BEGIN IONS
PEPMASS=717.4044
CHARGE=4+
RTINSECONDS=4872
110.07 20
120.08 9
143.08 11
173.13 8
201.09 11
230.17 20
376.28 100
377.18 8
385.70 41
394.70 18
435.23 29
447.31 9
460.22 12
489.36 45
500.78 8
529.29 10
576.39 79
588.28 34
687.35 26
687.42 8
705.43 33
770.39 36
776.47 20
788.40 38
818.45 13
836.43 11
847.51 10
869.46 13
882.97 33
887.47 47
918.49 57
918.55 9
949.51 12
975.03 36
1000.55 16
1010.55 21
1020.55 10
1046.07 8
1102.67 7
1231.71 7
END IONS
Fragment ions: y1 +K(+229.16) = 376.28, y2 +L = 489.36, y3 +S = 576.39, y4 +E = 705.43, y5 +A = 776.47, y6 +A = 847.51, y7 +A = 918.55, y9 +AL = 1102.67, y10 +E = 1231.71, b2 +(+229.16)-DD = 460.22, b3 +Q = 588.28, b4 +V = 687.35, b5 +T = 788.40, b6 +V = 887.47, b7 +I = 1000.55, b14++ = 818.45, b15++ +E = 882.97, b16++ +A = 918.49, b17++ +L = 975.03, b18++ +A = 1010.55, b19++ +A = 1046.07, y4-H2O = 687.42, b5-H2O = 770.39, b6-H2O = 869.46, AA internal = 143.08, EA internal = 201.09, immonium H = 110.07, whole tag = 230.17
Candidates, best first:
* (+229.16)-DDQVTVIGAGVTLHEALAAAESLK(+229.16) (0.99)
Mods: a TMT 6/10/11-plex tag on the N-terminus and a TMT 6/10/11-plex tag on K24
Matched intensity: 82%
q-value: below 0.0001
Protein: Transketolase (Tkt, P40142)
Precursor neutral mass: 2865.588 Da
Residues the ladder does not order: D1-D2, G8-H14

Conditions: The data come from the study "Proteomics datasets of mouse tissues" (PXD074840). In terms of species, the sample is from Mus musculus. Recorded for this sample: strain: C57BL/6N; sex: male and female mixed in TMT set. Enzymatic digestion was performed using trypsin. Run on Orbitrap Exploris 240, fragmented with HCD.